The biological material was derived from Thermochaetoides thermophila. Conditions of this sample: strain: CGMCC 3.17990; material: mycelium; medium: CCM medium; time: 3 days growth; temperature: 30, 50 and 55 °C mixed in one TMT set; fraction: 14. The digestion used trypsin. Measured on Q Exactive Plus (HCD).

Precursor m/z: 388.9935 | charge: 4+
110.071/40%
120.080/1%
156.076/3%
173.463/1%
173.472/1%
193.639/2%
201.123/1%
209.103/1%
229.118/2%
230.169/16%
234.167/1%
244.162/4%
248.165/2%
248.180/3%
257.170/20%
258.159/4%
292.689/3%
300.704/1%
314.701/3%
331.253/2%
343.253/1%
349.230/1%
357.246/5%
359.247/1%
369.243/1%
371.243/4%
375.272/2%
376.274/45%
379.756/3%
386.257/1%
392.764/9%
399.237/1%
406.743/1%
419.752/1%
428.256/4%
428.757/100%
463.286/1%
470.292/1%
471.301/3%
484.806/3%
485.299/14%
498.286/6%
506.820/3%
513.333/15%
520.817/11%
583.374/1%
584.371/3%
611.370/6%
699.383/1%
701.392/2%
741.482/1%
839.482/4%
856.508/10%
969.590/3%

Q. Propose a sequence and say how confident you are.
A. [TMT6plex]-RELLDLAHK[TMT6plex]
Assignment confidence: confident, 99%
Also possible: none

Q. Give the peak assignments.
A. {"376.274": "y1", "513.333": "y2", "257.170": "y2²⁺", "584.371": "y3", "292.689": "y3²⁺", "349.230": "y4²⁺", "406.743": "y5²⁺", "463.286": "y6²⁺", "193.639": "b1²⁺", "258.159": "b2²⁺", "314.701": "b3²⁺", "741.482": "b4", "371.243": "b4²⁺", "856.508": "b5", "428.757": "b5²⁺", "969.590": "b6", "485.299": "b6²⁺", "520.817": "b7²⁺", "359.247": "y1-NH3", "498.286": "b2-NH3", "611.370": "b3-NH3", "839.482": "b5-NH3", "419.752": "b5-H2O²⁺", "201.123": "int. LD-CO", "209.103": "int. AH", "229.118": "int. LD", "110.071": "H immonium", "230.169": "intact tag"}